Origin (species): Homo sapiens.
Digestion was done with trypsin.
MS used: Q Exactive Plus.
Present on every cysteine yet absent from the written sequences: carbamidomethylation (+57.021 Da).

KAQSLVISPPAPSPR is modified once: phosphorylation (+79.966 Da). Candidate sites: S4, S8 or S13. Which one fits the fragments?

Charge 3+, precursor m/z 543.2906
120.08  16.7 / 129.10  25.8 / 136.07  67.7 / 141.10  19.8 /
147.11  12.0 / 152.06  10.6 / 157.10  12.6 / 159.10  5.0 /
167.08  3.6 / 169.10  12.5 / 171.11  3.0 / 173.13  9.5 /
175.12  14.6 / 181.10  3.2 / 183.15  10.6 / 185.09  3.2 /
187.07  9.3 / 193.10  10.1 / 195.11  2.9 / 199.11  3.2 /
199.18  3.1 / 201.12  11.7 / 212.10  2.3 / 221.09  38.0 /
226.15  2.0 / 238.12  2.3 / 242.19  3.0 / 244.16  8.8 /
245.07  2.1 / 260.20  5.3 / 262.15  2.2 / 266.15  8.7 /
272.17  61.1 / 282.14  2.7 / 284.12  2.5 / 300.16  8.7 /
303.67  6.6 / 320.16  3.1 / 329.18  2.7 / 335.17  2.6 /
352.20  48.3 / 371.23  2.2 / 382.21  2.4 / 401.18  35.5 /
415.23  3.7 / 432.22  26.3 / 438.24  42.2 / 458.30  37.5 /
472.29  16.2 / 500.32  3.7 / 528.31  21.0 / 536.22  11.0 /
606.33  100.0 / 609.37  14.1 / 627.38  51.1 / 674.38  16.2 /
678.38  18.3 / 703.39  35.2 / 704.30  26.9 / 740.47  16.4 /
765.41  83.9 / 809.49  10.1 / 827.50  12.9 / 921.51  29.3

Answer: S13 (KAQSLVISPPAPS[Phospho]PR). Supporting ion data: y7^2 at 401.18, y6 at 704.30 and b8 at 827.50. Fit: S13, not S8. S13 fits y7^2 at 401.18, b6 at 627.38 and y6 at 704.30; the alternative, S4, fails to.

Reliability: confident
Ions assigned: 141.10 -> int(PA-28), 157.10 -> int(SP-28), 167.08 -> int(SP-18), 169.10 -> int(PA), 173.13 -> int(SL-28), 175.12 -> y1, 185.09 -> int(SP), 195.11 -> int(PP), 201.12 -> int(SL), 266.15 -> int(PPA), 272.17 -> y2, 303.67 -> y6-98^2, 329.18 -> int(QSL), 352.20 -> y7-98^2, 401.18 -> y7^2, 415.23 -> b4, 438.24 -> y4-98, 500.32 -> a5, 528.31 -> b5, 536.22 -> y4, 606.33 -> y6-98, 609.37 -> b6-18, 627.38 -> b6, 678.38 -> b14-98^2, 703.39 -> y7-98, 704.30 -> y6, 740.47 -> b7, 809.49 -> b8-18, 827.50 -> b8